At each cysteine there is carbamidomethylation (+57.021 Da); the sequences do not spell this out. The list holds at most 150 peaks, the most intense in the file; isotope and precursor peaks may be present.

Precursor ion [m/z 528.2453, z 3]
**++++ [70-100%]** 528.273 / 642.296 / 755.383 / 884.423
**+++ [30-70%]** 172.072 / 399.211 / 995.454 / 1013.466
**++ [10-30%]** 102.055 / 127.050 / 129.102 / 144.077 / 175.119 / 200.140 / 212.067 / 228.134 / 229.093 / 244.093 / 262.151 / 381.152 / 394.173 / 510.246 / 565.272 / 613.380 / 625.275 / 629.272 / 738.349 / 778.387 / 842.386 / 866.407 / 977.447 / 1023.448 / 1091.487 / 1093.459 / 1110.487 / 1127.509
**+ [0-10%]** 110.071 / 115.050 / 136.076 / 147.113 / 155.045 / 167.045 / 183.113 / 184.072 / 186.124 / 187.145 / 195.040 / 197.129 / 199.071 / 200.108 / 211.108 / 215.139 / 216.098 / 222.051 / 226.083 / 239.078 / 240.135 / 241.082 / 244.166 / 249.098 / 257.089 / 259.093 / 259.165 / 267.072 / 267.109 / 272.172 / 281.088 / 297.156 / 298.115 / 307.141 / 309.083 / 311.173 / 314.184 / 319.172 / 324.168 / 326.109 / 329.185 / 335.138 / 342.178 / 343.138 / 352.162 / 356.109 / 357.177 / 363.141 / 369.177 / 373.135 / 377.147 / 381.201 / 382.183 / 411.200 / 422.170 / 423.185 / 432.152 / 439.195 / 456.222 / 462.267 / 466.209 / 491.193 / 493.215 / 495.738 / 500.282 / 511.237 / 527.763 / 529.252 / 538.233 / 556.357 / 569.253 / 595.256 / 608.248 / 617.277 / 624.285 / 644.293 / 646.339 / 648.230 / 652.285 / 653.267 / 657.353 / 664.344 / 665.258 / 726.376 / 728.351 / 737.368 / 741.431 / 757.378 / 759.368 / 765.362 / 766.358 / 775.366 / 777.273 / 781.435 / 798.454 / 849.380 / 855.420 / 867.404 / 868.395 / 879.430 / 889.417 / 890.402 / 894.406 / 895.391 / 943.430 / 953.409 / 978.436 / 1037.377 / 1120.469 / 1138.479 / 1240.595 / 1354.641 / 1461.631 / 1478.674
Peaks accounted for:
  175.12 y1
  262.15 y2
  399.21 y3
  200.11 y3²⁺
  642.30 y5
  755.38 y6
  884.42 y7
  1013.47 y8
  1127.51 y9
  1240.60 y10
  1354.64 y11
  172.07 b2
  229.09 b3
  343.14 b4
  456.22 b5
  381.20 y3-H2O
  382.18 y3-NH3
  510.25 y4-H2O
  624.29 y5-H2O
  625.28 y5-NH3
  737.37 y6-H2O
  738.35 y6-NH3
  866.41 y7-H2O
  995.45 y8-H2O
  1110.49 y9-NH3
  155.05 b2-NH3
  212.07 b3-NH3
  326.11 b4-NH3
  439.20 b5-NH3
  652.29 b12-H2O²⁺
  144.08 a2
  115.05 internal GG
  200.14 internal NL-CO
  216.10 internal NE-CO
  226.08 internal NE-H2O
  228.13 internal NL
  241.08 internal EE-H2O
  244.09 internal NE
  249.10 internal EH-H2O
  259.09 internal EE
  267.11 internal EH
  342.18 internal NLN
  357.18 internal LNE
  363.14 internal NEH-H2O
  373.14 internal NEE
  381.15 internal NEH
  102.06 E immonium
  110.07 H immonium
  867.40 y7-H2O isotope
Sequence: NGGNLNEELNEHSR (secure, 99%)
PTMs: none; Elemental formula: C62H99N23O26; Theoretical neutral mass: 1581.7132 Da; Bonds covered: 11 of 13; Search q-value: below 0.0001; Source protein: Uncharacterized protein (g.37650, A0A1B6GP07)

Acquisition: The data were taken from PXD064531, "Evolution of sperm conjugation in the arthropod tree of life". Conditions of this sample: organism: Cuerna striata; material: spermatostyles (pooled from several males); extract: SDS-PAGE gel slice, in-gel tryptic digest; fraction: gel slice 2. The peptides result from digestion with trypsin. The instrument in this experiment was Orbitrap Fusion Lumos.